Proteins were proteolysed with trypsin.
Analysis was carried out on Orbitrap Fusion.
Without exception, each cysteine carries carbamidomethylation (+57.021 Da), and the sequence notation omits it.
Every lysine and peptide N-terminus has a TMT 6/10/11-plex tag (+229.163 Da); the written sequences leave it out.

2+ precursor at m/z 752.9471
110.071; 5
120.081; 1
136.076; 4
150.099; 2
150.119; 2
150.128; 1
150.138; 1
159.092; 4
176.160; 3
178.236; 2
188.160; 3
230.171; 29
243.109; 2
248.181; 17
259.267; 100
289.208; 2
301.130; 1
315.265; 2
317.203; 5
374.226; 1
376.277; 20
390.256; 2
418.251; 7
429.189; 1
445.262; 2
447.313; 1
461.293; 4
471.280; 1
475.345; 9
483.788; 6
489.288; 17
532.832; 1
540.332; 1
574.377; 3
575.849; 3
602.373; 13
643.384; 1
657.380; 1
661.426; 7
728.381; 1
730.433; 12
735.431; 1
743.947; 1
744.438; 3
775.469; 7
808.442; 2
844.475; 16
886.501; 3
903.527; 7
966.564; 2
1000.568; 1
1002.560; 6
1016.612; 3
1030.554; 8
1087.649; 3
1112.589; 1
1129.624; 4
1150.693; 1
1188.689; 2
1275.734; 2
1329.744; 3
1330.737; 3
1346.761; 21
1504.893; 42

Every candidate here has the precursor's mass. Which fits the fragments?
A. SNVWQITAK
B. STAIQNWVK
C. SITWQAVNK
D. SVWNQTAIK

Result: B, STAIQNWVK.

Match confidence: 99%
Interpreted peaks: 159.09 -> imm W; 230.17 -> cleaved tag; 289.21 -> a1; 317.20 -> b1; 376.28 -> y1; 390.26 -> a2; 418.25 -> b2; 429.19 -> int. QNW; 461.29 -> a3; 471.28 -> b3-18; 475.35 -> y2; 489.29 -> b3; 574.38 -> a4; 602.37 -> b4; 661.43 -> y3; 730.43 -> b5; 743.95 -> parent-18^2+; 744.44 -> parent-17^2+; 775.47 -> y4; 844.48 -> b6; 886.50 -> y5-17; 903.53 -> y5; 1002.56 -> a7; 1016.61 -> y6; 1030.55 -> b7; 1087.65 -> y7; 1112.59 -> b8-17; 1129.62 -> b8; 1188.69 -> y8; 1504.89 -> parent